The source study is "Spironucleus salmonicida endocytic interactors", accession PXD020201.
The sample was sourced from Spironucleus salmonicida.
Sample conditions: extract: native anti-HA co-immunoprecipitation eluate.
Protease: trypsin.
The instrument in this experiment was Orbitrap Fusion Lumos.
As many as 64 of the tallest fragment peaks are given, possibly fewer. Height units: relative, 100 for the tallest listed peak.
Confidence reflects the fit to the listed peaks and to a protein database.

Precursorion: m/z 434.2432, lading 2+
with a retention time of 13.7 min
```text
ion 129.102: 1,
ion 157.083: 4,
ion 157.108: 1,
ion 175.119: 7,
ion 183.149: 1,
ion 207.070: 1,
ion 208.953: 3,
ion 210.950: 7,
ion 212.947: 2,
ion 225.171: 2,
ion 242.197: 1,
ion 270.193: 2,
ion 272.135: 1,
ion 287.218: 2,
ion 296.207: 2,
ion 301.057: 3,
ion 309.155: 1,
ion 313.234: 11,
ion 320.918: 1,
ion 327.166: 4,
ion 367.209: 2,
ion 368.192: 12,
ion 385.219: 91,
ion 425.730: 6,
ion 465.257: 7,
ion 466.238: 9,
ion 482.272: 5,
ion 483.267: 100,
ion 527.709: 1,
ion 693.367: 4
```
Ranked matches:
1. RIDPPNR | 95%
Chemical formula: C36H62N14O11 | Calculated monoisotopic mass: 866.4722 Da | Precursor error: -0.5 ppm | Bond coverage: 4 of 6 | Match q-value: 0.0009 | Source protein: glutamine--tRNA ligase (SS50377_18464, V6LCI5) | Order taken from the database: R1-I2, P5-N6
Assignments: 483.267 is y4; 385.219 is b3; 368.192 is b3-NH3; 466.238 is y4-NH3; 175.119 is y1; 465.257 is y4-H2O; 425.730 is p-NH3++; 482.272 is b4; 693.367 is b6; 270.193 is b2; 367.209 is b3-H2O; 272.135 is y2-NH3; 157.108 is y1-H2O; 242.197 is a2; 309.155 is internal-PPN